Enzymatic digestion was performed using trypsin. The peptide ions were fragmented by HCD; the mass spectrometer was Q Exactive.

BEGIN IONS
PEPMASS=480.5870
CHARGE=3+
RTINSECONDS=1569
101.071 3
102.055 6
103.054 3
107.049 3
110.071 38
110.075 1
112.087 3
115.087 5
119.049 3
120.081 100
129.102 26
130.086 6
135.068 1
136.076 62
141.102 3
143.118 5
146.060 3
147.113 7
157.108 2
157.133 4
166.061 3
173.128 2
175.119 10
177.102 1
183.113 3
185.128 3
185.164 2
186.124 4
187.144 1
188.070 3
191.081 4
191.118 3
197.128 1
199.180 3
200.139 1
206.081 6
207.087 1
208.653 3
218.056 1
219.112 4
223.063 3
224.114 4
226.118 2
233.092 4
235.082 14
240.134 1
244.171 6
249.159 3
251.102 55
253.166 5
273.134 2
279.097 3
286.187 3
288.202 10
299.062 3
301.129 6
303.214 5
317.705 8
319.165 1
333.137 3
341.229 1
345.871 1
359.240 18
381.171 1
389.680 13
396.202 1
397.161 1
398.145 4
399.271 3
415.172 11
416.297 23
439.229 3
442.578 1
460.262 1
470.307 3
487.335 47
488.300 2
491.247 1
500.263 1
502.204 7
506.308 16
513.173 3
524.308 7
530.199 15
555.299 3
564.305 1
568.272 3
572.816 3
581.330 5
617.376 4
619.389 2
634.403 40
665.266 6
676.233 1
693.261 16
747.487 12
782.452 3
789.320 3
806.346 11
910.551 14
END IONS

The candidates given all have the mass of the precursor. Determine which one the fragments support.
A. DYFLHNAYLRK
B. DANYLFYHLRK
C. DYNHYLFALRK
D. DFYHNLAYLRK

C fits best.

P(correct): 0.99
Annotation: 120.081 is immonium F | 136.076 is immonium Y | 251.102 is a2 | 487.335 is y4 | 634.403 is y5 | 110.071 is immonium H | 129.102 is y1-18 | 416.297 is y3 | 693.261 is b5 | 530.199 is b4 | 910.551 is y7 | 747.487 is y6 | 806.346 is b6 | 415.172 is int. YNH | 317.705 is y5^2 | 502.204 is a4 | 147.113 is y1 | 524.308 is y8^2 | 130.086 is y1-17 | 301.129 is int. HY | 244.171 is y4^2 | 665.266 is a5 | 303.214 is y2 | 581.330 is y9^2 | 219.112 is int. FA | 157.133 is int. AL-28 | 617.376 is y5-17 | 112.087 is immonium R-17 | 572.816 is y9-17^2 | 185.128 is int. AL | 286.187 is y2-17 | 191.118 is int. FA-28 | 208.653 is y3^2 | 399.271 is y3-17 | 789.320 is b6-17 | 279.097 is b2 | 470.307 is y4-17 | 513.173 is b4-17 | 273.134 is int. HY-28 | 488.300 is int. FALR | 200.139 is y3-17^2 | 341.229 is int. ALR | 676.233 is b5-17